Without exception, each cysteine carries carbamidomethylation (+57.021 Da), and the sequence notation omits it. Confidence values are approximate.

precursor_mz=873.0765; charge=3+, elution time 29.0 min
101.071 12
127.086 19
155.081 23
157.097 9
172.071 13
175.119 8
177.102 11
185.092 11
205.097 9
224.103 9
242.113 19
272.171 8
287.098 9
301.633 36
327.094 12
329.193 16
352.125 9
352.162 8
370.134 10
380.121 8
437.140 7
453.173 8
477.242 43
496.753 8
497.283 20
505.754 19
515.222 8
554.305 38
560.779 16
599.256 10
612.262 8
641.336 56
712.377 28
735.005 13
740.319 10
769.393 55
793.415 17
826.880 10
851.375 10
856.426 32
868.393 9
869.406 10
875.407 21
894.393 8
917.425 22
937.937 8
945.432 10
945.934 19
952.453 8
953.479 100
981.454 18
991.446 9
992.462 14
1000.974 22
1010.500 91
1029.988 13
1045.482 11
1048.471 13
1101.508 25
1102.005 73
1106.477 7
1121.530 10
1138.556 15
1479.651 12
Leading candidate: GFNGPSGPPGPPGSSGEQGPSGASGPAGPR, very strong
Theoretical neutral mass: 2616.1953 Da | Cleavages seen: 18 of 29 | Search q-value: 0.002 | Observed mass: 2616.208 Da
Peak assignments:
101.071 12 immonium Q
127.086 19 GP-CO internal
155.081 23 GP internal
157.097 9 PS-CO internal
172.071 13 NG internal
175.119 8 y1
177.102 11 a2
185.092 11 PS internal
205.097 9 b2
224.103 9 GPS-H2O internal
242.113 19 GPS internal
272.171 8 y2
287.098 9 ?
301.633 36 ?
327.094 12 ?
329.193 16 y3
352.125 9 ?
352.162 8 ?
370.134 10 ?
380.121 8 ?
437.140 7 ?
453.173 8 ?
477.242 43 y11^2
496.753 8 y12-H2O^2
497.283 20 y5
505.754 19 y12^2
515.222 8 ?
554.305 38 y6
560.779 16 y13-H2O^2
599.256 10 b7-H2O
612.262 8 ?
641.336 56 y7
712.377 28 y8
735.005 13 ?
740.319 10 ?
769.393 55 y9
793.415 17 ?
826.880 10 y19^2
851.375 10 b10-NH3
856.426 32 y10
868.393 9 b10
869.406 10 ?
875.407 21 y20^2
894.393 8 ?
917.425 22 ?
937.937 8 ?
945.432 10 ?
945.934 19 ?
952.453 8 y22^2
953.479 100 y11
981.454 18 ?
991.446 9 ?
992.462 14 y23-NH3^2
1000.974 22 y23^2
1010.500 91 y12
1029.988 13 ?
1045.482 11 b12-NH3
1048.471 13 ?
1101.508 25 b13-H2O
1102.005 73 ?
1106.477 7 ?
1121.530 10 y26^2
1138.556 15 y13
1479.651 12 b17

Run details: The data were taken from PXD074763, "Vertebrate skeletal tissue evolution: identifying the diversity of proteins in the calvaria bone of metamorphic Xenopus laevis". Sample organism: Xenopus laevis. Stage NF60 calvaria cleaned with collagenase/trypsin and dried, chondroitinase-treated, then extracted sequentially with 4 M guanidine (E1) and 0.5 M EDTA (E2). SP3 cleanup and trypsin digestion, reversed-phase nanoLC on UltiMate 3000 with Q Exactive HF-X, HCD. The sample: material: calvaria bone (frontoparietal); time: stage NF60 (metamorphic tadpole). Digestion of the proteins employed trypsin. Precursors were fragmented using HCD; instrument: Q Exactive HF-X.